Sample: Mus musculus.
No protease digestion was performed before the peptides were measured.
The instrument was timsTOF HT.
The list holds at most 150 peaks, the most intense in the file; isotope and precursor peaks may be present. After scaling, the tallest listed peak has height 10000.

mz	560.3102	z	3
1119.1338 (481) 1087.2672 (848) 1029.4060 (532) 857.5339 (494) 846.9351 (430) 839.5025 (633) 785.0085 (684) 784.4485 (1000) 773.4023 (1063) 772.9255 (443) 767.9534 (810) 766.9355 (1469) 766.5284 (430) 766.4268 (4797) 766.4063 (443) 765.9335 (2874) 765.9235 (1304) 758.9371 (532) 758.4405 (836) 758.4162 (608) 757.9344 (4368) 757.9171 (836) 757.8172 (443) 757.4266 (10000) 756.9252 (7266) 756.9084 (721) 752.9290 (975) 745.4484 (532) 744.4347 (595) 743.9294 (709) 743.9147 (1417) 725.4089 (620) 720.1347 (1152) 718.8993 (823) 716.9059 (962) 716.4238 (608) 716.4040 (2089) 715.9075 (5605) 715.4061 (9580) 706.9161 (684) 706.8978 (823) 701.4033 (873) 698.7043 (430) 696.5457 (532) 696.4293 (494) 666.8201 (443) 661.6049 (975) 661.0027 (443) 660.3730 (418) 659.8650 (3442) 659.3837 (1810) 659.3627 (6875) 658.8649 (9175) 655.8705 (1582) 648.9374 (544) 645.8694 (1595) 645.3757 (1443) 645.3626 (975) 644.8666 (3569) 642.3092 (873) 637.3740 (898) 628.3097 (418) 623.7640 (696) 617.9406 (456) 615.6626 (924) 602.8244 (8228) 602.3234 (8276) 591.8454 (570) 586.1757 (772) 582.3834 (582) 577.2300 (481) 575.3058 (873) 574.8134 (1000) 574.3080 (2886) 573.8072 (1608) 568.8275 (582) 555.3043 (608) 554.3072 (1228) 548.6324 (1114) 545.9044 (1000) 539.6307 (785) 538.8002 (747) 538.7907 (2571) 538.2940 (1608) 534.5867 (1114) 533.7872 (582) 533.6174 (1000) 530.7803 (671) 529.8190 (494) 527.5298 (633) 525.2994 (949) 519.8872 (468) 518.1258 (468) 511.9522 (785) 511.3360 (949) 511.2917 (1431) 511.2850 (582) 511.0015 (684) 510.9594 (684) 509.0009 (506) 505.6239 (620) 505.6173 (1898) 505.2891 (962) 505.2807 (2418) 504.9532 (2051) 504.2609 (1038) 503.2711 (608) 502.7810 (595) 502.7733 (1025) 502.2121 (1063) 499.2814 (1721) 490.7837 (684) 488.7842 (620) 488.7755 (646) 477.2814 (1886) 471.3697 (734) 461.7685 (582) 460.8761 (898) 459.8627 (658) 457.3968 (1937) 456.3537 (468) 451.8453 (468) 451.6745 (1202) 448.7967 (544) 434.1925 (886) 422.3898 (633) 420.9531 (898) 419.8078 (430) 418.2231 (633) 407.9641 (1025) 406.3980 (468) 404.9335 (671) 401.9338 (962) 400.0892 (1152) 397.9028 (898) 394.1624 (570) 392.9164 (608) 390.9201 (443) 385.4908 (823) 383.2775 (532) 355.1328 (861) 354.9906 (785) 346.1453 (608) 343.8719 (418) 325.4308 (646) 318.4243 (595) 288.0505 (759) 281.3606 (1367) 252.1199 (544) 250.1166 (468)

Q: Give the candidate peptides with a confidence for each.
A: RLLQANGNHAAGILTM-(-0.98) [firm, 99%]

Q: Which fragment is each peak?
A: 383.2775 (b3) | 502.7733 (b9++) | 503.2711 (b9++ iso1) | 511.3360 (b4) | 538.2940 (b10++) | 538.8002 (b10++ iso1) | 554.3072 (p-H2O+++) | 573.8072 (b11++) | 602.3234 (b12++) | 602.8244 (b12++ iso1) | 658.8649 (b13++) | 659.3627 (b13++ iso1) | 659.8650 (b13++ iso2) | 706.8978 (b14-NH3++) | 715.4061 (b14++) | 715.9075 (b14++ iso1) | 716.4040 (b14++ iso2) | 716.9059 (b14++ iso3) | 756.9252 (b15-H2O++) | 757.4266 (b15-H2O++ iso1) | 757.9344 (b15-H2O++ iso2) | 758.4405 (b15-H2O++ iso3) | 765.9335 (b15++)

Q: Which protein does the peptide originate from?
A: Hypocretin neuropeptide precursor (Hcrt, O55241), residues 81 to 96.

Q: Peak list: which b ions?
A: b3, b4, b9, b10, b11, b12, b13, b14 and b15.

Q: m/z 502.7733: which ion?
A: At m/z 502.7733: b9++, corresponding to the first 9 residues (RLLQANGNH), charge 2+.